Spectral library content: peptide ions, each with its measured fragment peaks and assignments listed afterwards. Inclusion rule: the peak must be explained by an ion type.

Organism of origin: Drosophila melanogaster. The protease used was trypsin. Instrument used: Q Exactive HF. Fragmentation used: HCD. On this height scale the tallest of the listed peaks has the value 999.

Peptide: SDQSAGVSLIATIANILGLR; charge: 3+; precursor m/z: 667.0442
175.12 / 83 "y1"
203.07 / 75 "b2"
331.12 / 88 "b3"
345.22 / 168 "y3"
458.31 / 169 "y4"
571.39 / 91 "y5"
645.28 / 90 "b7"
685.43 / 463 "y6"
714.30 / 86 "b8-H2O"
756.48 / 999 "y7"
827.39 / 121 "b9-H2O"
869.56 / 270 "y8"
970.60 / 310 "y9"
1041.64 / 474 "y10"
1154.74 / 85 "y11"
Confidence in the match: very high

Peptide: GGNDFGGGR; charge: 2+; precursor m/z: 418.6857
87.06 / 535 "a2"
88.04 / 90 "immonium D"
115.05 / 196 "b2"
120.08 / 213 "immonium F"
172.07 / 107 "int. GGG"
175.12 / 226 "y1"
229.09 / 87 "b3"
289.16 / 132 "y3"
344.12 / 109 "b4"
346.18 / 999 "y4"
493.25 / 423 "y5"
608.28 / 117 "y6"
Confidence in the match: very high

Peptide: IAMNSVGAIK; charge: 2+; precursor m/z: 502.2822
72.08 / 419 "immonium V"
84.08 / 137 "immonium K-NH3"
86.10 / 999 "immonium L/I"
87.06 / 87 "immonium N"
104.05 / 129 "immonium M"
129.10 / 238 "y1-H2O"
130.09 / 93 "y1-NH3"
147.11 / 259 "y1"
157.13 / 242 "a2"
185.13 / 205 "b2"
260.20 / 455 "y2"
388.25 / 160 "y4"
574.35 / 120 "y6"
688.40 / 165 "y7"
819.44 / 160 "y8"
890.47 / 123 "y9"
Confidence in the match: very high

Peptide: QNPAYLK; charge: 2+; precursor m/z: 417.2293
70.07 / 772 "immonium P"
84.05 / 885 "immonium Q-NH3"
84.08 / 477 "immonium K-NH3"
86.10 / 999 "immonium L/I"
101.07 / 342 "a1"
129.10 / 651 "y1-H2O"
130.09 / 496 "y1-NH3"
136.08 / 227 "immonium Y"
141.10 / 87 "int. PA-CO"
147.11 / 864 "y1"
169.10 / 321 "int. PA"
225.10 / 414 "b2-H2O"
226.08 / 514 "b2-NH3"
243.11 / 169 "b2"
260.20 / 370 "y2"
296.18 / 901 "y5++"
323.14 / 228 "b3-NH3"
332.16 / 604 "int. PAY"
393.19 / 213 "b4-H2O"
394.17 / 213 "b4-NH3"
408.23 / 312 "parent-H2O++"
423.26 / 416 "y3"
494.30 / 244 "y4"
556.25 / 168 "b5-H2O"
591.35 / 690 "y5"
Confidence in the match: very high

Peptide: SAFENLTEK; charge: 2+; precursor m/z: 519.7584
74.06 / 67 "immonium T"
84.08 / 88 "immonium K-NH3"
86.10 / 236 "immonium L/I"
87.06 / 136 "immonium N"
120.08 / 999 "immonium F"
129.10 / 136 "y1-H2O"
130.09 / 74 "y1-NH3"
131.08 / 866 "a2"
147.11 / 133 "y1"
159.08 / 269 "b2"
231.10 / 69 "int. TE"
249.12 / 203 "int. FE-CO"
276.16 / 71 "y2"
277.12 / 140 "int. FE"
377.20 / 189 "y3"
391.16 / 81 "int. FEN"
490.28 / 75 "y4"
604.33 / 330 "y5"
715.36 / 110 "y6-H2O"
733.37 / 347 "y6"
880.44 / 300 "y7"
Confidence in the match: very high